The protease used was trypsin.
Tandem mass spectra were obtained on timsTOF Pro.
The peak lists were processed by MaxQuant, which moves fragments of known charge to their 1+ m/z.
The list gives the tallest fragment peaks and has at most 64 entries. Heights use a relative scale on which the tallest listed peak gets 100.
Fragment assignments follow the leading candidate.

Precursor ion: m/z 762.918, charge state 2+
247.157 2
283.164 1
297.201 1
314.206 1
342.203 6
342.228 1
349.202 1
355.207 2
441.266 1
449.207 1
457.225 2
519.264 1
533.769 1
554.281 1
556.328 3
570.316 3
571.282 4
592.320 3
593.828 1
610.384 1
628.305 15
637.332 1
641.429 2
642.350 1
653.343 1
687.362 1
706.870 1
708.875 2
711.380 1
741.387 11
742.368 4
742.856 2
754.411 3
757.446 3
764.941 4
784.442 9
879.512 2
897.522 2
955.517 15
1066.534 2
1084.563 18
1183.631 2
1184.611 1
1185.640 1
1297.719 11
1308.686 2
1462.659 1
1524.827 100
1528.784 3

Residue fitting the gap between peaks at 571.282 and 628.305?
The gap equals 57.023 and corresponds to glycine (G), which has a residue mass of 57.021.

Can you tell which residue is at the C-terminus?
K = lysine.

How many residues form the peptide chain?
13 residues.

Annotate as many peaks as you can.
355.207 (y3); 571.282 (y5); 628.305 (y6); 741.387 (y7); 955.517 (y8); 1084.563 (y9); 1183.631 (y10); 592.320 (y10++); 342.203 (b3); 441.266 (b4); 570.316 (b5); 784.442 (b6); 897.522 (b7); 1066.534 (y9-H2O); 879.512 (b7-H2O); 314.206 (a3); 754.411 (parent-NH3++); 1524.827 (parent); 457.225 (int DLVE)

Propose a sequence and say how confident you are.
LDLVEK(hib)IGDTHAK
Conf.: probable

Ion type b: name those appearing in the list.
b3, b4, b5, b6 and b7.

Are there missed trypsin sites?
No.

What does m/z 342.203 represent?
The annotation at m/z 342.203 is b3, which stands for the first 3 residues (LDL), charge 1+.

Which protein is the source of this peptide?
Extracellular superoxide dismutase [Cu-Zn] (Sod3, O09164), residues 42 to 54.